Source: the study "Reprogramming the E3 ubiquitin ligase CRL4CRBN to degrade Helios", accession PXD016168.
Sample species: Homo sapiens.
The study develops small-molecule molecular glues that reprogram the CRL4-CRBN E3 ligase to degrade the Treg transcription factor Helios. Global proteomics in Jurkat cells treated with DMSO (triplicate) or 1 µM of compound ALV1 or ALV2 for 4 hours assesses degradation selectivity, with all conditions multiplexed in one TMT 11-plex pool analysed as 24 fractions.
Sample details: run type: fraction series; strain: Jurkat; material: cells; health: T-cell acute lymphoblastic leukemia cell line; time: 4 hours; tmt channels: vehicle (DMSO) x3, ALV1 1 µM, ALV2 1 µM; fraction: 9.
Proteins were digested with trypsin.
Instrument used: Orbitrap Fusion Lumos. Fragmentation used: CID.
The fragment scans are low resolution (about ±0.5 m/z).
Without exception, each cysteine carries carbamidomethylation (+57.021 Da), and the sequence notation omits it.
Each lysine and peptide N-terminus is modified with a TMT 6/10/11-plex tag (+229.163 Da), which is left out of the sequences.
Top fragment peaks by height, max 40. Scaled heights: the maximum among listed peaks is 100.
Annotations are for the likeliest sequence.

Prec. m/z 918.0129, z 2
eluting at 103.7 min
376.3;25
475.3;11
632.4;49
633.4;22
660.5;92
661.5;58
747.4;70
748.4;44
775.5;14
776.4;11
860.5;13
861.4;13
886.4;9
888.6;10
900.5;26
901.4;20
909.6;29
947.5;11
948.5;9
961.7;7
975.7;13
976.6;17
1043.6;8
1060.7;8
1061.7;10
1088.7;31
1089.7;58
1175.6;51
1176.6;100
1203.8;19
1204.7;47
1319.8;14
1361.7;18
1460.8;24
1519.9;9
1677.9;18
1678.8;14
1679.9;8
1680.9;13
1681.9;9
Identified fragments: 475.3 (y2+); 660.5 (y4+); 775.5 (y5+); 888.6 (y6+); 975.7 (y7+); 1088.7 (y8+); 1203.8 (y9+); 632.4 (b4+); 747.4 (b5+); 860.5 (b6+); 947.5 (b7+); 1060.7 (b8+); 1175.6 (b9+); 1043.6 (b8-NH3+); 376.3 (y1+ or a2+); 633.4 (b4+ iso1); 748.4 (b5+ iso1)
Candidate: SSLDDLSIDGQVK, near certain, 99%
Monoisotopic mass: 1834.0090 Da | Precursor mass error: +1.2 ppm | Share of listed intensity explained: 47% | Source protein: Monoacylglycerol lipase ABHD6 (ABHD6, Q9BV23) | Protein positions: 114-126 | Precursor neutral mass: 1834.011 Da